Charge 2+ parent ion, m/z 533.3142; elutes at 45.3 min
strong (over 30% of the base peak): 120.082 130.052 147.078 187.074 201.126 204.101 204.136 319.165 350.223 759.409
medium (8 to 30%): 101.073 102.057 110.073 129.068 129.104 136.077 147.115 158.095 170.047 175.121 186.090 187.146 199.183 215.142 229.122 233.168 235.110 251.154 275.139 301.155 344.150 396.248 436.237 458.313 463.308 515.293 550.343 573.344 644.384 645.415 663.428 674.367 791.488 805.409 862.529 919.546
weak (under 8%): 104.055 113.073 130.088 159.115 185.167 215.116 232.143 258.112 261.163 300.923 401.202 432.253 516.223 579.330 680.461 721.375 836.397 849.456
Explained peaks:
- y1 +Q, 147.08
- y2 +G, 204.10
- y3 +A, 275.14
- b3 +VIH, 350.22
- b4 +L, 463.31
- b5 +S, 550.34
- b6 +L, 663.43
- b7 +Q, 791.49
- b7^2+, 396.25
- b8 +A, 862.53
- b9 +G, 919.55
- y1-18, 129.07
- y1-17, 130.05
- y2-18, 186.09
- y2-17, 187.07
- y3-17, 258.11
- b6-18, 645.42
- a2, 185.17
- imm(Q), 101.07
- imm(H), 110.07
Suggested sequence: VIHLSLQAGQ
ID confidence: very strong
Other possibilities: none found
Mass error: +15.0 ppm | Cleavages seen: 7 of 9 | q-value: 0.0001 | Stretches of unproven order: V1-H3

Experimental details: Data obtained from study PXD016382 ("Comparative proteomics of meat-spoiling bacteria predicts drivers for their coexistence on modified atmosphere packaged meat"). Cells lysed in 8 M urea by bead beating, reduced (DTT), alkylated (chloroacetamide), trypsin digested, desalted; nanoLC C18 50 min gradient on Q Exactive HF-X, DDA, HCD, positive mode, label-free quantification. Experimental condition: material: bacterial cells; medium: meat simulation medium; time: exponential growth phase. The peptides come from proteins digested with trypsin. Spectra were acquired by HCD fragmentation; the instrument was Q Exactive HF-X.